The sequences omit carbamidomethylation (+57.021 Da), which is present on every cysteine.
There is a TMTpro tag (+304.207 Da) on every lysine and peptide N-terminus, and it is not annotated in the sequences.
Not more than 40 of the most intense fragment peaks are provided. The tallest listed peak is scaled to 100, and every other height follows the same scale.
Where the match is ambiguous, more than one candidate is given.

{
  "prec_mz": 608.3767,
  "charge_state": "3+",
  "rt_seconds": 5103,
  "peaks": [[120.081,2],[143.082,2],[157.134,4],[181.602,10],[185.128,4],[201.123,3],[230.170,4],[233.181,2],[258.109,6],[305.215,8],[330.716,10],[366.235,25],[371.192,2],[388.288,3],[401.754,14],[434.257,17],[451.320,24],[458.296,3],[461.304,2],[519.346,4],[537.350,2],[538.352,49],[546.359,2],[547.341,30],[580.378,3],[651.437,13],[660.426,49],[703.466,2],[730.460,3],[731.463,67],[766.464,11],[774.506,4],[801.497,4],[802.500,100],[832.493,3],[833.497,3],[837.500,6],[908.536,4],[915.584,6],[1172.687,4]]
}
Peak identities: 451.320 y1+ +K; 538.352 y2+ +S; 651.437 y3+ +L; 766.464 y4+ +D; 837.500 y5+ +A; 908.536 y6+ +A; 434.257 b1+ +E; 547.341 b2+ +I; 660.426 b3+ +L; 731.463 b4+ +A; 802.500 b5+ +A; 915.584 b6+ +I; 1172.687 b9+ +AAD; 519.346 a2+; 703.466 a4+; 774.506 a5+; 143.082 internal-AA; 157.134 internal-LA-CO; 185.128 internal-LA; 201.123 internal-LS; 258.109 internal-AAD; 371.192 internal-IAAD; 305.215 tag ion
Peptide: EILAAIAADLSK
Confidence: firm
Calculated monoisotopic mass: 1822.1061 Da
Precursor error: +1.2 ppm
Matched intensity: 82%
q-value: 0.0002
Measured neutral mass: 1822.108 Da
Residues whose order the peaks leave open: none

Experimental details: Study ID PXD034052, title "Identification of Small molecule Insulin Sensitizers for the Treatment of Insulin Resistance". The origin of the sample is Mus musculus. Recorded for this sample: multiplex: pooled TMTpro-16plex channels of mixed experimental conditions. enzyme=trypsin. For these measurements the instrument was Orbitrap Eclipse and fragmentation was done by HCD.